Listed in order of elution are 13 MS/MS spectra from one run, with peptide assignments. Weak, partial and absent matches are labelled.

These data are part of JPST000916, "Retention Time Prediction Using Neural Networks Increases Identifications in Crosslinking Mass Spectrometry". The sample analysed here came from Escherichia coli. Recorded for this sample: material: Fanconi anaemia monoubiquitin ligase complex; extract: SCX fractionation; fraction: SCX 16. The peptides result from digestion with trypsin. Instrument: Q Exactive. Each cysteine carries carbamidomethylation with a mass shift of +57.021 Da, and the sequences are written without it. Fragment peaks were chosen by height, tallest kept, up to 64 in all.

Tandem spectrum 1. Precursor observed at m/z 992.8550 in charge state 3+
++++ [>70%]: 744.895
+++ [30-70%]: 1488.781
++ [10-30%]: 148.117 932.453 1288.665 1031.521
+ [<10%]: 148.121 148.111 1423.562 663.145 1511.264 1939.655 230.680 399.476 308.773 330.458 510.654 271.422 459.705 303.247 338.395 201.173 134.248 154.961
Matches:
* FGELKPDVFVGIDAPDFNITLEGNLKK	uncertain, 60%
* none of these	uncertain, 40%
Peaks accounted for: b_14++ 744.895 | b_14 1488.781

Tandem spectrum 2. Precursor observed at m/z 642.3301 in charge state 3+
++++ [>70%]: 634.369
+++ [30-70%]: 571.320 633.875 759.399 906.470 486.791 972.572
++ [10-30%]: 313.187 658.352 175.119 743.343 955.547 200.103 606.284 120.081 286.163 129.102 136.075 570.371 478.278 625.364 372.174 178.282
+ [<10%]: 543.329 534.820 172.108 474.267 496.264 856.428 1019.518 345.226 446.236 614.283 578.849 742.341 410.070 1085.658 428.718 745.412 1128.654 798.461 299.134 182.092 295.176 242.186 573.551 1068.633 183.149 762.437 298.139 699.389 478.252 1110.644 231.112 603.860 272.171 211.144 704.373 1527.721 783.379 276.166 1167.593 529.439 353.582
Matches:
* LKNGYQDSLFTSPEVAR	secure, 99%
Error: -0.3 ppm | Cleavages seen: 9 of 16 | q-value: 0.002 | Source protein: Glucose-1-phosphatase (agp, P19926)
Peaks accounted for: y_5 571.320 | y_7 759.399 | y_8 906.470 | y_6 658.352 | y_1 175.119 | immonium F 120.081 | y_5++ 286.163 | immonium Y 136.075 | y_4 474.267 | b_9 1019.518 | y_3 345.226 | b_2 242.186 | b_6 704.373

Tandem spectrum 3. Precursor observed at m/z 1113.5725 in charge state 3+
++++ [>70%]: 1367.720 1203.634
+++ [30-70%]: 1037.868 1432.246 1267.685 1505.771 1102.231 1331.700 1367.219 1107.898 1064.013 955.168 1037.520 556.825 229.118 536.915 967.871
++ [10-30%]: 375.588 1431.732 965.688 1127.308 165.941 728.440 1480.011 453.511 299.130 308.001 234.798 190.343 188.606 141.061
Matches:
* LDTFEAEKNQQVFYIGTNQPEVLTEIRR	uncertain, 60%
* none of these	uncertain, 40%
Peaks accounted for: y_23++ M+1 1367.720 | y_24++ M+1 1432.246 | y_22++ 1331.700 | y_23++ 1367.219 | parent-NH3+++ 1107.898 | y_9++ 556.825 | b_2 229.118 | y_24++ 1431.732

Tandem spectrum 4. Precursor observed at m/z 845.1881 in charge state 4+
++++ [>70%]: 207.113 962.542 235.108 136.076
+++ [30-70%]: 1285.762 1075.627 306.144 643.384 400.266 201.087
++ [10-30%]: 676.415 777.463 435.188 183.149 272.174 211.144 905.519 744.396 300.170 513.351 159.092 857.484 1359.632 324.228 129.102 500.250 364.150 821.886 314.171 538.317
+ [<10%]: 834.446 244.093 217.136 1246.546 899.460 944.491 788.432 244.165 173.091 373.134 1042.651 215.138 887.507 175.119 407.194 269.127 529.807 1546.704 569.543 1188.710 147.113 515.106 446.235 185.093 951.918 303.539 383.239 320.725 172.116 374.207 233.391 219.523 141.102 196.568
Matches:
* AYAEIWLDQEKVATTDEEPILGQTYLPRK	probable, 90%
Error: +1.2 ppm | Cleavages seen: 13 of 28 | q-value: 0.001 | Source protein: Sulfite reductase [NADPH] hemoprotein beta-component (cysI, Q8X7U2)
Peaks accounted for: a_2 207.113 | y_8 962.542 | b_2 235.108 | immonium Y 136.076 | y_11 1285.762 | y_9 1075.627 | b_3 306.144 | y_11++ 643.384 | y_3 400.266 | AE internal 201.087 | y_5 676.415 | y_6 777.463 | b_4 435.188 | PI-CO internal 183.149 | IW-CO internal 272.174 | PI internal 211.144 | y_7 905.519 | IW internal 300.170 | y_4 513.351 | immonium W 159.092 | PIL internal 324.228 | y_1-H2O 129.102 | AEIW internal 500.250 | YAE internal 364.150 | AEI internal 314.171 | y_9++ 538.317 | DQ internal 244.093 | AT internal 173.091 | DQE internal 373.134 | y_7-H2O 887.507 | a_4 407.194 | y_9-NH3++ 529.807 | y_10 1188.710 | y_1 147.113 | y_3-NH3 383.239 | YLP internal 374.207

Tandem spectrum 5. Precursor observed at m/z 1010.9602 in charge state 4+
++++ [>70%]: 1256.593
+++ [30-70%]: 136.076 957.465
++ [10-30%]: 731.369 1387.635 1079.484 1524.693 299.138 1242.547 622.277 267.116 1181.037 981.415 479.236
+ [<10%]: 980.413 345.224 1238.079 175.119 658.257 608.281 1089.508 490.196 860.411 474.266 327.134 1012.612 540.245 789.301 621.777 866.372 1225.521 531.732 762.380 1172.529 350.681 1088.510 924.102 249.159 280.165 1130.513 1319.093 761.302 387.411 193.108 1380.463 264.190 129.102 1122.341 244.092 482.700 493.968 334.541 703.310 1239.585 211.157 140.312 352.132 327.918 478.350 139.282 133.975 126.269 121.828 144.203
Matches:
* MYGEKQENVYYYITTLNENYHMPAMPEGAEEGIR	probable, 90%
Error: +1.2 ppm | Cleavages seen: 16 of 33 | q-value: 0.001 | Source protein: Pyruvate dehydrogenase E1 component (aceE, P0AFG9)
Peaks accounted for: y_12 1256.593 | immonium Y 136.076 | y_9 957.465 | y_7 731.369 | y_13 1387.635 | b_9 1079.484 | y_14 1524.693 | YY-CO internal 299.138 | b_10 1242.547 | a_2 267.116 | b_8 M+1 981.415 | y_9++ 479.236 | b_8 980.413 | y_3 345.224 | y_1 175.119 | YYY internal 490.196 | y_8 860.411 | y_4 474.266 | YY internal 327.134 | b_9++ 540.245 | b_10++ 621.777 | b_7 866.372 | b_10-NH3 1225.521 | b_9-NH3++ 531.732 | y_10 1088.510 | b_21-NH3++ 1319.093 | EN internal 244.092 | b_11++ 703.310 | b_3 352.132

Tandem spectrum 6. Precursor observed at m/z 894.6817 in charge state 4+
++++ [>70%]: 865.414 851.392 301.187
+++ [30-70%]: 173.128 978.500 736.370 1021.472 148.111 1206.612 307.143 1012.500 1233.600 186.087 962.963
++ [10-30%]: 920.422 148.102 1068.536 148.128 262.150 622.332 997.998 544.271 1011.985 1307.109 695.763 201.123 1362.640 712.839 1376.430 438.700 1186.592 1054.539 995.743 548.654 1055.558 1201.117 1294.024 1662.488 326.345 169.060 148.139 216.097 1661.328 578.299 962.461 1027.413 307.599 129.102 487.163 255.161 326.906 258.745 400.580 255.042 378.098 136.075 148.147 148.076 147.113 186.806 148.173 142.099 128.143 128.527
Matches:
* ANVSQVMHIIGDVAGRDCVLVDDM[+15.9949]IDTGGTLCK	probable, 90%
Error: +2.5 ppm | Cleavages seen: 9 of 32 | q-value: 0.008 | Source protein: Ribose-phosphate pyrophosphokinase (prs, P0A719)
Peaks accounted for: y_8 851.392 | y_7 736.370 | y_2 307.143 | b_2 186.087 | b_18++ M+1 962.963 | b_20++ 1068.536 | b_19++ 1011.985 | b_2-NH3 169.060 | y_5 578.299 | b_18++ 962.461 | y_1-H2O 129.102 | y_1 147.113

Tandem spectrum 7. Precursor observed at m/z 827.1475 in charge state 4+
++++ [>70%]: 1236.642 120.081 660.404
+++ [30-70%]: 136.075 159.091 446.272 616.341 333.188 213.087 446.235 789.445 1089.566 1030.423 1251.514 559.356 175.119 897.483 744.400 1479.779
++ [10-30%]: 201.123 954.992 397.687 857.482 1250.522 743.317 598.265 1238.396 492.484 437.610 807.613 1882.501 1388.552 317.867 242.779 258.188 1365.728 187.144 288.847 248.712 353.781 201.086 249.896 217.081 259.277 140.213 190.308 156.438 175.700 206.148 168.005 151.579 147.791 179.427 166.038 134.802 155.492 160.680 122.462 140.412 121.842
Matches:
* EAIHM[+15.9949]YGPDYGFDTTINKFNWETLIASR	secure, 99%
Error: +3.3 ppm | Cleavages seen: 14 of 27 | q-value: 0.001 | Source protein: Glutathione reductase (gor, P06715)
Peaks accounted for: y_10 1236.642 | immonium F 120.081 | y_6 660.404 | immonium Y 136.075 | immonium W 159.091 | y_4 446.272 | y_3 333.188 | PD internal 213.087 | y_7 789.445 | y_9 1089.566 | b_9 1030.423 | y_5 559.356 | y_1 175.119 | y_15++ 897.483 | y_16++ 954.992 | b_11 1250.522 | b_6-H2O 743.317 | b_5 598.265 | b_2 201.086 | DT internal 217.081

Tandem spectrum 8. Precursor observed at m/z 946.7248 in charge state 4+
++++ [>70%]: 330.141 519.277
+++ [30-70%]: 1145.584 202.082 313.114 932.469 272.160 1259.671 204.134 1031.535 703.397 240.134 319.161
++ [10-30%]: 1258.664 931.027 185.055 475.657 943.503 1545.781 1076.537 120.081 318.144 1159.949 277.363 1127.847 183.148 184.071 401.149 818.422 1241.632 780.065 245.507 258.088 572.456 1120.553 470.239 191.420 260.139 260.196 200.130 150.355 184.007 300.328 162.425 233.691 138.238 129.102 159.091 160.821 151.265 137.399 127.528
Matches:
* SNQMTGLFSTIDEKTSQEKLTWLNVNDALSIDGK	probable, 90%
Error: +0.7 ppm | Cleavages seen: 12 of 33 | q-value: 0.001
Peaks accounted for: b_3 330.141 | y_5 519.277 | y_11 1145.584 | b_2 202.082 | b_3-NH3 313.114 | y_9 932.469 | TGL internal 272.160 | y_12 M+1 1259.671 | y_2 204.134 | y_10 1031.535 | y_7 703.397 | y_3 319.161 | y_12 1258.664 | b_2-NH3 185.055 | y_14 1545.781 | immonium F 120.081 | b_2-H2O 184.071 | y_8 818.422 | y_12-NH3 1241.632 | y_5++ 260.139 | y_1-H2O 129.102 | immonium W 159.091

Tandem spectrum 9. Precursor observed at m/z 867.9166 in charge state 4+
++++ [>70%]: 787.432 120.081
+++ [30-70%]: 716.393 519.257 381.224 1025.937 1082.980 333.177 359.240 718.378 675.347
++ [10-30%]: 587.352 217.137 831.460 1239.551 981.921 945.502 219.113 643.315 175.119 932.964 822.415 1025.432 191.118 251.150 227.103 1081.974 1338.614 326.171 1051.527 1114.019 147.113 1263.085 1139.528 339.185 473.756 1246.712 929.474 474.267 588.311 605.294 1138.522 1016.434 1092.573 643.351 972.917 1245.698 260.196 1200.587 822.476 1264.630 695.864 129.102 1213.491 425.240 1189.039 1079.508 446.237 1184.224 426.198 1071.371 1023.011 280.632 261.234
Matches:
* FAEKELLNFTLLSDEDHQVCEQFGVWGEK	secure, 99%
Error: +0.8 ppm | Cleavages seen: 18 of 28 | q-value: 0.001 | Source protein: Putative peroxiredoxin bcp (bcp, P0AE54)
Peaks accounted for: immonium F 120.081 | y_4 519.257 | y_17++ M+1 1025.937 | y_3 333.177 | b_6 718.378 | y_6 675.347 | b_7 831.460 | y_10 1239.551 | y_16++ 981.921 | b_8 945.502 | b_2 219.113 | y_7 822.415 | y_17++ 1025.432 | a_2 191.118 | y_18++ 1081.974 | y_11 1338.614 | y_1 147.113 | b_10-H2O++ 588.311 | b_5 605.294 | y_19++ 1138.522 | y_17-H2O++ 1016.434 | b_9 1092.573 | y_16-H2O++ 972.917 | y_1-H2O 129.102 | y_20++ 1189.039 | y_9 1079.508

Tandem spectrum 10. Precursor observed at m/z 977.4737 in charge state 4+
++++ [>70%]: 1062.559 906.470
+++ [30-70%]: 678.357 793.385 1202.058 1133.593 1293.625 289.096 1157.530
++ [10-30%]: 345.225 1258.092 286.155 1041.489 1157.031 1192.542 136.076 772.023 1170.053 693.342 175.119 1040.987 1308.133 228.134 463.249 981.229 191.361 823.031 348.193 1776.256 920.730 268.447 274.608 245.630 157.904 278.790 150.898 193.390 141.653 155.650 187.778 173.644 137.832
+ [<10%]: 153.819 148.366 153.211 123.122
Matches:
* VWQQQGGKAPAM[+15.9949]MAGHSLGEYSALVCAGVIDFADAVR	uncertain, 45%
* VWQQQGGKAPAMM[+15.9949]AGHSLGEYSALVCAGVIDFADAVR	uncertain, 40%
Localization is not certain.
Source protein: Malonyl CoA-acyl carrier protein transacylase (fabD, P0AAI9)
Peaks accounted for (best match): y_10 1062.559 | y_8 906.470 | y_6 678.357 | y_7 793.385 | y_11 1133.593 | y_12 1293.625 | CAG internal 289.096 | b_22-NH3++ 1157.530 | y_3 345.225 | b_24++ 1258.092 | b_2 286.155 | b_20++ M+1 1041.489 | b_22-H2O++ 1157.031 | b_23-H2O++ 1192.542 | immonium Y 136.076 | y_1 175.119 | b_20++ 1040.987 | AGV internal 228.134

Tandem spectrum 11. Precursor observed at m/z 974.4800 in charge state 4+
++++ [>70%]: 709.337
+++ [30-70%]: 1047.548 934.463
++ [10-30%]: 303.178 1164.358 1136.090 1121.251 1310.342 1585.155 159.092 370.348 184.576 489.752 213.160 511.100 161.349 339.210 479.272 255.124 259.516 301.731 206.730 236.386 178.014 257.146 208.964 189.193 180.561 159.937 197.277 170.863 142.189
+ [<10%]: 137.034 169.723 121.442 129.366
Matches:
* AVHPLTGEEIPVWAANFVLM[+15.9949]EYGTGAVM[+15.9949]AVPGHDQR	uncertain, 60%
* none of these	uncertain, 40%
Peaks accounted for: y_6 709.337 | b_10 1047.548 | b_9 934.463 | y_2 303.178 | immonium W 159.092

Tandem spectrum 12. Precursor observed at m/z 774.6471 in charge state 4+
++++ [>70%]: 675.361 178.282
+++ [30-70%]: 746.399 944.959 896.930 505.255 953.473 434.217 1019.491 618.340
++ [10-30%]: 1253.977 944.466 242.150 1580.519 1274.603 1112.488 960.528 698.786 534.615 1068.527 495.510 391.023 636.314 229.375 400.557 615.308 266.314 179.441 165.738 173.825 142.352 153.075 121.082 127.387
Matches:
* QAEKEGQEPDPRVEQALMVTIAGIAAGMR	probable, 90%
Error: +1.7 ppm | Cleavages seen: 9 of 28 | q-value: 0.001 | Source protein: Phosphoenolpyruvate carboxylase (ppc, Q8X743)
Peaks accounted for: y_7 675.361 | y_8 746.399 | b_17-NH3++ 944.959 | b_16++ 896.930 | y_5 505.255 | b_17++ 953.473 | y_4 434.217 | y_6 618.340 | b_17-H2O++ 944.466 | IAG internal 242.150 | b_10 1112.488 | y_10 960.528 | b_19++ 1068.527

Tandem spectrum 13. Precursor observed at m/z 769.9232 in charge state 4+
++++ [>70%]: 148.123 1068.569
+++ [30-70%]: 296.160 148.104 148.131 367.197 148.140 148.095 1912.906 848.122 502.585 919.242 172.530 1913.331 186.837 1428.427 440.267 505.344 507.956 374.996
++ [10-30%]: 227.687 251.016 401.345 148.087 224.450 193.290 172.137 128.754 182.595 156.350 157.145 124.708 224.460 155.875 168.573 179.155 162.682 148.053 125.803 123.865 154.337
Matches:
* [-17.0265]-QALAILQGLKADVVTYNQVTDVQILHDK	uncertain, 60%
* none of these	uncertain, 40%
Peaks accounted for: y_9 1068.569 | b_3 296.160 | b_4 367.197